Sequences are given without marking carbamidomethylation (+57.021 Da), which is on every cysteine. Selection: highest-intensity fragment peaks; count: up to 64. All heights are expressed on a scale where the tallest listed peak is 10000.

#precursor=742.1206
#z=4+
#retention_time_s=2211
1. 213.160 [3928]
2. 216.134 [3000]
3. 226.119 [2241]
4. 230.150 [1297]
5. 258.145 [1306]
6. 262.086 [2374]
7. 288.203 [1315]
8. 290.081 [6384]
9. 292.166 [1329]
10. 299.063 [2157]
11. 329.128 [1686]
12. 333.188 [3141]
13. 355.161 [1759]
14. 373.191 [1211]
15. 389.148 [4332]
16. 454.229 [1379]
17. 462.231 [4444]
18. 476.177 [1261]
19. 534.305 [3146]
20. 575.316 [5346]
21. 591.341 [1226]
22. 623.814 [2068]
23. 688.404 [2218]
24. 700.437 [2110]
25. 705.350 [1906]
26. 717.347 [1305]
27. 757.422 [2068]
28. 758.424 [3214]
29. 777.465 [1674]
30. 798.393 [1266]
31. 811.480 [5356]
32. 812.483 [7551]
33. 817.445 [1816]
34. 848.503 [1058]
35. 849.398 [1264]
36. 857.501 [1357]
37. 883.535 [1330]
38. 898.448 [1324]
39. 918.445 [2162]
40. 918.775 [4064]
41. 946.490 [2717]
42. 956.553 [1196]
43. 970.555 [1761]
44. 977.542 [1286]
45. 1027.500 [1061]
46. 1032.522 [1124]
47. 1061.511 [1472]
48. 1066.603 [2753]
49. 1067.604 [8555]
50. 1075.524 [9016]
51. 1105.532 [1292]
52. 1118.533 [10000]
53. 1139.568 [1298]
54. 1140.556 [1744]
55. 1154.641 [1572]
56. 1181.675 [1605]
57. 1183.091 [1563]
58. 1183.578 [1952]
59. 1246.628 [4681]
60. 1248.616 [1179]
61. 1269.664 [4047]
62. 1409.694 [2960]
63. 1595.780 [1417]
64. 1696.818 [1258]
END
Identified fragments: 333.188 (y3 +TGR), 462.231 (y4 +E), 575.316 (y5 +I), 688.404 (y6 +I), 817.445 (y7 +E), 946.490 (y8 +E), 1061.511 (y9 +D), 1118.533 (y10 +G), 1246.628 (y11 +K), 623.814 (y11++), 1409.694 (y12 +Y), 705.350 (y12++), 1595.780 (y13 +W), 798.393 (y13++), 1696.818 (y14 +T), 898.448 (y15++ +V), 1075.524 (y19++), 717.347 (y19+++), 1139.568 (y20++ +K), 1183.091 (y21++ +S), 918.445 (y24+++ +CEV), 213.160 (b2 +LV), 373.191 (b3 +C), 216.134 (int(SK)), 226.119 (int(PGA)), 262.086 (int(CE-CO)), 290.081 (int(CE)), 292.166 (int(YK)), 355.161 (int(PGAE)), 389.148 (int(VCE)), 454.229 (int(PGAEV)), 918.775 (y24+++ M+1)
Top hit: LVCEVSKPGAEVTWYKGDEEIIETGR
ID confidence: 99%
PTMs: only the fixed ones
Formula: C130H205N33O44S
Calculated mass: 2964.4539 Da
Mass error: -0.2 ppm
Explained intensity: 57%

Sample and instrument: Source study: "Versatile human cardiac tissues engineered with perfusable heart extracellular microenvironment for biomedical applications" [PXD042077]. The sample material stems from Sus scrofa domesticus. The peptides result from digestion with trypsin. Recorded with HCD fragmentation (instrument: Q Exactive HF).